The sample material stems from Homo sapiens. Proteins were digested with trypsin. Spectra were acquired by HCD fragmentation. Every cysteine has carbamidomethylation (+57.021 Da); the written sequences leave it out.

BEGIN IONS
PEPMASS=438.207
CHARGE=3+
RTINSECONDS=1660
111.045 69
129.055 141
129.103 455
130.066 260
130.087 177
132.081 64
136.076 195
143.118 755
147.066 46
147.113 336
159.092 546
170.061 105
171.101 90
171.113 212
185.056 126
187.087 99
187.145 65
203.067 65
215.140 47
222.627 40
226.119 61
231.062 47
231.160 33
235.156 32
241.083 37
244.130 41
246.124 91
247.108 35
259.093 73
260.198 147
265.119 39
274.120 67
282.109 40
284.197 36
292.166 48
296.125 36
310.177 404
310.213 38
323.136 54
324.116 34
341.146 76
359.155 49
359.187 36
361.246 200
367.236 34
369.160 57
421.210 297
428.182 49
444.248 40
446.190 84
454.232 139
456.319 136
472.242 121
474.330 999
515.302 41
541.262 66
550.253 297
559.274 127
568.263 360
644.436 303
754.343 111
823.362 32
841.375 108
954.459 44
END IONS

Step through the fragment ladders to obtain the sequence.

The precursor ion at m/z 438.207 carries charge 3+, so its neutral mass is 1311.599 Da.

Start at 19.018 (water plus a proton) and follow the y series from the C-terminus:
y1 147.113: +128.095 = K
y2 310.177: +163.064 = Y
y4 568.263: +258.086 = tentatively E + E
y5 754.343: +186.080 = W
y6 841.375: +87.032 = S
y7 954.459: +113.084 = L/I
How far from the last y ion to MH+? 358.15 = a gap that this step does not resolve

b ladder, starting at 1.007 for a proton, read from the N-terminus:
b2 231.062: +230.055 = tentatively D + D
b3 359.155: +128.093 = K
b4 472.242: +113.087 = L/I
b5 559.274: +87.032 = S

Sequence with mass gaps: [230.055]KLSW[258.086]YK. L is written for L/I.

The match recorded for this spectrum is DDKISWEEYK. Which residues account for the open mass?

- DD: calculated 230.054, observed 230.055
- EE: calculated 258.085, observed 258.086
Its calculated mass is 1311.598 Da, and the precursor gives 1311.599.

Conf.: 0.99
Peaks accounted for:
W immonium	159.092
y1-H2O	129.103
y2	310.177
y4	568.263
y1	147.113
y3-H2O	421.210
y4-H2O	550.253
Y immonium	136.076
y1-NH3	130.087
b4-H2O	454.232
b5	559.274
b4	472.242
y5	754.343
y6	841.375
internal-SW-CO	246.124
b3-H2O	341.146
internal-EE	259.093
internal-SW	274.120
b5-H2O	541.262
a2	203.067
y5-NH3++	369.160
b3	359.155
y2-H2O	292.166
b2	231.062
y7	954.459
internal-DK	244.130
internal-KISW	515.302
a4	444.248
internal-EE-H2O	241.083
y6-H2O	823.362